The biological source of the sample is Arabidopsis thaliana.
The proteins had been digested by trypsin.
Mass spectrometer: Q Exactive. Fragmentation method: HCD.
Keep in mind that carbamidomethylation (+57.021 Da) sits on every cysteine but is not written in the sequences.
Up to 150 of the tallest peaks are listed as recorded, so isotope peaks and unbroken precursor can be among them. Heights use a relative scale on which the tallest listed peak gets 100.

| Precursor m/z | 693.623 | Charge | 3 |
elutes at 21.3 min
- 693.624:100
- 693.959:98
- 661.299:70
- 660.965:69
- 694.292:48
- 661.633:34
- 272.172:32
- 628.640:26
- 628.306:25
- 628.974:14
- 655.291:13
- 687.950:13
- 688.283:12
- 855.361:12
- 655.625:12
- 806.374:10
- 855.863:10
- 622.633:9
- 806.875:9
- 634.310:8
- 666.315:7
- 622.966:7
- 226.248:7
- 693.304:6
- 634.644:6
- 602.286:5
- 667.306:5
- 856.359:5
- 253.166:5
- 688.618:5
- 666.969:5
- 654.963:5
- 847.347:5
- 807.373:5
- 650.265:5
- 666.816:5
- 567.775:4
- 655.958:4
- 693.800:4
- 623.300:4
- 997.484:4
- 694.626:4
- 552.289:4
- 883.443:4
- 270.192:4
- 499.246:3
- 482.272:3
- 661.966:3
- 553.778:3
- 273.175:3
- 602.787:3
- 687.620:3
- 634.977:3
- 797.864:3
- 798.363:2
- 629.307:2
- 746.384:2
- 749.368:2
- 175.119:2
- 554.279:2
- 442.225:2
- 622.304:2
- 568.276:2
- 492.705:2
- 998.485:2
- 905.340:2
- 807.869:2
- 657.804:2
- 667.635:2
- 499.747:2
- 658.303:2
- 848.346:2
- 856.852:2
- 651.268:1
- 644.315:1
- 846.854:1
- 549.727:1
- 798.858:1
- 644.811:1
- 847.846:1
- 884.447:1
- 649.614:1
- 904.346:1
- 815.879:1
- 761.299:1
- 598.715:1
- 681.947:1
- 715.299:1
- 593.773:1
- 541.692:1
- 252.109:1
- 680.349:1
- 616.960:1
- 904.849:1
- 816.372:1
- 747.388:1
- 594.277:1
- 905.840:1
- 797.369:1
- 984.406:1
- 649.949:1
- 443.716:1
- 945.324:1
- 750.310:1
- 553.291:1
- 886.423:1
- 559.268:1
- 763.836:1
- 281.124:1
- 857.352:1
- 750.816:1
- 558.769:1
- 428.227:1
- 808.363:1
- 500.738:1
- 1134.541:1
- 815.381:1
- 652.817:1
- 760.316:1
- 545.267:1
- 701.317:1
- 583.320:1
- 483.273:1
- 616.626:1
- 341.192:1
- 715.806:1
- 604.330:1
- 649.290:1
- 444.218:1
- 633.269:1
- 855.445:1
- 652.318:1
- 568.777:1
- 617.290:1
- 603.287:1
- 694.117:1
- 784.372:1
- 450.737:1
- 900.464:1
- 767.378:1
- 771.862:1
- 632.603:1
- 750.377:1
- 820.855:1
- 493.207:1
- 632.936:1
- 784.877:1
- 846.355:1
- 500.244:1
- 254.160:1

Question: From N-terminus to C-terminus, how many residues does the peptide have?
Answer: Length: 16 residues.

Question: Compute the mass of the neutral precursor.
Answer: 2077.847 Da, from (m/z − 1.00728) × 3.

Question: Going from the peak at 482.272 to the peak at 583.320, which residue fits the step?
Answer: The observed gap, 101.048, agrees with the residue mass of threonine (T), 101.048.

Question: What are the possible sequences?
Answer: IRPDTYHNHS[Phospho]QPNS[Phospho]PR (0.99)

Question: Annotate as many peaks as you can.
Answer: 175.12 is y1 | 252.11 is internal-HN | 253.17 is b2-NH3 | 254.16 is y2-H2O | 270.19 is b2 | 272.17 is y2 | 273.18 is y2 isotope | 341.19 is y3-H3PO4 | 442.23 is b7++ | 482.27 is b4 | 483.27 is b4 isotope | 492.71 is y8-H3PO4++ | 493.21 is y8-H3PO4++ isotope | 499.25 is b8++ | 499.75 is b8++ isotope | 500.24 is b8++ 2nd isotope | 541.69 is y8++ | 549.73 is y9-H3PO4++ | 552.29 is y5-H3PO4 | 553.29 is y5-H3PO4 isotope | 558.77 is b9-H2O++ | 559.27 is b9-H2O++ isotope | 567.78 is b9++ | 568.28 is b9++ isotope | 568.78 is b9++ 2nd isotope | 583.32 is b5 | 598.72 is y9++ | 602.29 is b10-H3PO4++ | 602.79 is b10-H3PO4++ isotope | 603.29 is b10-H3PO4++ 2nd isotope | 650.27 is y5 | 651.27 is y5 isotope | 660.97 is prec-H3PO4+++ | 661.30 is prec-H3PO4+++ isotope | 661.63 is prec-H3PO4+++ 2nd isotope | 661.97 is prec-H3PO4+++ 3rd isotope | 666.32 is b11-H3PO4++ | 666.82 is b11-H3PO4++ isotope | 680.35 is y6-H3PO4 | 687.62 is prec-H2O+++ | 687.95 is prec-NH3+++ | 688.28 is prec-NH3+++ isotope | 688.62 is prec-NH3+++ 2nd isotope | 693.62 is prec+++ | 693.96 is prec+++ isotope | 694.29 is prec+++ 2nd isotope | 694.63 is prec+++ 3rd isotope | 715.30 is b11++ | 715.81 is b11++ isotope | 746.38 is b6 | 747.39 is b6 isotope | 750.31 is y12-H3PO4++ | 750.82 is y12-H3PO4++ isotope | 760.32 is y6-H2O | 761.30 is y6-NH3 | 763.84 is b12++ | 771.86 is b13-H3PO4++ | 820.86 is b13++ | 847.35 is y7-H3PO4 | 848.35 is y7-H3PO4 isotope | 855.36 is b14-H3PO4++ | 855.45 is a7 | 855.86 is b14-H3PO4++ isotope | 856.36 is b14-H3PO4++ 2nd isotope | 883.44 is b7 | 884.45 is b7 isotope | 904.35 is b14++ | 904.85 is b14++ isotope | 905.34 is y14++ | 905.84 is y14++ isotope | 945.32 is y7 | 984.41 is y8-H3PO4 | 997.48 is b8 | 998.49 is b8 isotope | 1134.54 is b9

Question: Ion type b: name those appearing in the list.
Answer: b2, b4, b5, b6, b7, b8, b9, b11, b12, b13 and b14.